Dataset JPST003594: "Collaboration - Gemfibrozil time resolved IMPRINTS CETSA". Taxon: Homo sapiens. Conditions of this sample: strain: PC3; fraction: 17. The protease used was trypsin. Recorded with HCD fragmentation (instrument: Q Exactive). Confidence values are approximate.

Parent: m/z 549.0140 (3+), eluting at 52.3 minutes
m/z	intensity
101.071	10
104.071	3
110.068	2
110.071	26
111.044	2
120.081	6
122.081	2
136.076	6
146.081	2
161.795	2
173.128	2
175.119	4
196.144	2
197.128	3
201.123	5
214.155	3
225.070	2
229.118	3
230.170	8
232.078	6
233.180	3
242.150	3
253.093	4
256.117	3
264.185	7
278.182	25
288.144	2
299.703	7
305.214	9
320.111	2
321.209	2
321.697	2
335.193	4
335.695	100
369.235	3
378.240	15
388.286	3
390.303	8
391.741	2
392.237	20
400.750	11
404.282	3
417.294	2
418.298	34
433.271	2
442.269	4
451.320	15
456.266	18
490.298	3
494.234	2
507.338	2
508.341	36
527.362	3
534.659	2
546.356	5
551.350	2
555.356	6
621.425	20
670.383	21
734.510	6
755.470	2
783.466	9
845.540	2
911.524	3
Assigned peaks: 101.071 immonium Q; 110.071 immonium H; 201.123 int DL-CO; 214.155 int LQ-CO; 229.118 int DL; 242.150 int LQ; 253.093 int HD; 278.182 b(2)²⁺; 305.214 tag ion; 335.695 b(3)²⁺; 390.303 a(1); 392.237 b(4)²⁺; 418.298 b(1); 451.320 y(1); 456.266 b(5)²⁺; 494.234 int HDLQ; 508.341 y(2); 527.362 a(2); 555.356 b(2); 621.425 y(3); 670.383 b(3); 734.510 y(4); 755.470 a(4); 783.466 b(4); 845.540 y(5)-NH3; 911.524 b(5)
Plausible peptides:
1) [+304.2071]-LHDLQLLGK[+304.2071]	0.99
Monoisotopic mass: 1644.0220 Da
Error: -1.1 ppm
Share of listed intensity explained: 74%
Bonds covered: 8 of 8
Organism: Homo sapiens
Neutral mass: 1644.020 Da
Termini: one end was not made by the enzyme
Residues whose order the peaks leave open: none